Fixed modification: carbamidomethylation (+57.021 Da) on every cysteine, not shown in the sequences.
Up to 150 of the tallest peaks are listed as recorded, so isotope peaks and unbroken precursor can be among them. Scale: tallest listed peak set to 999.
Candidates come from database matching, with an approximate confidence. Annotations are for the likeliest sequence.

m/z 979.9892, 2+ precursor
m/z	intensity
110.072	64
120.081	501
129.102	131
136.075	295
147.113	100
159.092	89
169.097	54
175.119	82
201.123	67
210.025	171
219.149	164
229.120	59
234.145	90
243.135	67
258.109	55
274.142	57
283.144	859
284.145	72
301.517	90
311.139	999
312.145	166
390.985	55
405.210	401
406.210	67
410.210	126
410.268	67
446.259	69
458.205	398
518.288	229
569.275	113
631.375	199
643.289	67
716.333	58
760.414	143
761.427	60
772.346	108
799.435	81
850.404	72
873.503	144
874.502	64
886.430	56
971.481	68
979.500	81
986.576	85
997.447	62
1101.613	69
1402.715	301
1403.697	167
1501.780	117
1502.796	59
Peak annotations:
immonium F 120.081
y1-H2O 129.102
immonium Y 136.075
y1 147.113
internal DL-CO 201.123
internal DL 229.120
y2 234.145
internal LE 243.135
a2 283.144
a2 13C 284.145
b2 311.139
b2 13C 312.145
y4 405.210
y4 13C 406.210
b3 458.205
y5 518.288
y6 631.375
y7 760.414
y8 873.503
y8 13C 874.502
parent-NH3^2 971.481
y9 986.576
y10 1101.613
y13 1402.715
y14 1501.780
Top candidate: FYFVGDEDLLEIIGNSK (prob. 99%)
Formula: C91H135N19O29; Calculated mass: 1957.9673 Da; Bonds covered: 12 of 16; Neutral mass: 1957.964 Da

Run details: organism=Dreissena rostriformis bugensis. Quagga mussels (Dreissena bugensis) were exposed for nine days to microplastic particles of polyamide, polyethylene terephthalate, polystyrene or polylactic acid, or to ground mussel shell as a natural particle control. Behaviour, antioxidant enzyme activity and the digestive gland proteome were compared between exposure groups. Conditions of this sample: material: digestive gland. enzyme=trypsin. The instrument in this experiment was Q Exactive HF-X.